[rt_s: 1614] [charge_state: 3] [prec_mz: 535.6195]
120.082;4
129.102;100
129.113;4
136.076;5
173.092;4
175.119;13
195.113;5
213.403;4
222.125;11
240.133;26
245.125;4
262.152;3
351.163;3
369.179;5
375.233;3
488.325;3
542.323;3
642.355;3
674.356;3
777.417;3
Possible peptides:
1. EKEAERVM[+15.9949]QILSR - strong
Modifications: oxidation on M8; Elemental formula: C66H117N21O23S; Error: +0.9 ppm; Matched intensity: 32%; Measured neutral mass: 1603.837 Da
Assignments:
129.113: imm R
175.119: y1
240.133: b2-H2O
245.125: y2-NH3
262.152: y2
369.179: b3-H2O
375.233: y3
488.325: y4
642.355: y11-CH4SO++
674.356: y11++

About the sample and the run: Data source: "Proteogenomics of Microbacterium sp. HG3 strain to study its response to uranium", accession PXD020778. organism=Microbacterium sp. Sample conditions: strain: HG3. The proteins had been digested by trypsin. MS/MS acquired on Q Exactive HF.